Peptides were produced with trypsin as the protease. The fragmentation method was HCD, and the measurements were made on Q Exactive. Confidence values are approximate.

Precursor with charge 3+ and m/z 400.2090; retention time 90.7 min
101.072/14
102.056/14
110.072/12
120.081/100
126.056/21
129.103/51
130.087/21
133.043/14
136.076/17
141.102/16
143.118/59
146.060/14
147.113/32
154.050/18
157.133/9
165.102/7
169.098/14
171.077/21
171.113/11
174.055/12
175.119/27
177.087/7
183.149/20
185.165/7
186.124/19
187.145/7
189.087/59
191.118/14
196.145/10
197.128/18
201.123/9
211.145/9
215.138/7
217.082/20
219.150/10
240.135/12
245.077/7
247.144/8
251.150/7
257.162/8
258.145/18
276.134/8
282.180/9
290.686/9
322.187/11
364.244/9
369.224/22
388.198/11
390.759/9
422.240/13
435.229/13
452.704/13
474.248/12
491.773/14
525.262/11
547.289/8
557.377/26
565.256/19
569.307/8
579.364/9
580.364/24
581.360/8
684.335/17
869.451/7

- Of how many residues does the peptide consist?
  Length: 9 residues.

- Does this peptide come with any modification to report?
  Yes: carbamidomethylation on K4.

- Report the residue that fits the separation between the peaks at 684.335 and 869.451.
  Observed difference: 185.116. Matching residue: lysine (K) with carbamidomethylation. Residue mass: 185.116.

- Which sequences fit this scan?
  SELK(+57.02)DFFQK
Reliability: 85%

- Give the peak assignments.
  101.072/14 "imm Q"
102.056/14 "imm E"
110.072/12 "unknown"
120.081/100 "imm F"
126.056/21 "unknown"
129.103/51 "y1-H2O"
130.087/21 "y1-NH3"
133.043/14 "unknown"
136.076/17 "unknown"
141.102/16 "unknown"
143.118/59 "unknown"
146.060/14 "unknown"
147.113/32 "y1"
154.050/18 "unknown"
157.133/9 "unknown"
165.102/7 "unknown"
169.098/14 "unknown"
171.077/21 "unknown"
171.113/11 "unknown"
174.055/12 "unknown"
175.119/27 "unknown"
177.087/7 "unknown"
183.149/20 "unknown"
185.165/7 "unknown"
186.124/19 "unknown"
187.145/7 "unknown"
189.087/59 "a2"
191.118/14 "unknown"
196.145/10 "unknown"
197.128/18 "unknown"
201.123/9 "unknown"
211.145/9 "unknown"
215.138/7 "unknown"
217.082/20 "b2"
219.150/10 "unknown"
240.135/12 "unknown"
245.077/7 "unknown"
247.144/8 "unknown"
251.150/7 "unknown"
257.162/8 "y2-H2O"
258.145/18 "b4 2+"
276.134/8 "unknown"
282.180/9 "unknown"
290.686/9 "unknown"
322.187/11 "unknown"
364.244/9 "unknown"
369.224/22 "unknown"
388.198/11 "unknown"
390.759/9 "unknown"
422.240/13 "y3"
435.229/13 "y6 2+"
452.704/13 "unknown"
474.248/12 "unknown"
491.773/14 "y7 2+"
525.262/11 "unknown"
547.289/8 "y8-H2O 2+"
557.377/26 "unknown"
565.256/19 "unknown"
569.307/8 "y4"
579.364/9 "unknown"
580.364/24 "unknown"
581.360/8 "unknown"
684.335/17 "y5"
869.451/7 "y6"

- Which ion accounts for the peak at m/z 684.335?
  Peak m/z 684.335 -> y5: the last 5 residues (DFFQK), charge 1+.

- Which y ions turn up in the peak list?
  y1, y3, y4, y5, y6 and y7.

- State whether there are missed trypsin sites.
  It has none.

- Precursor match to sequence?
  Expected m/z 400.2083; deviation +1.8 ppm.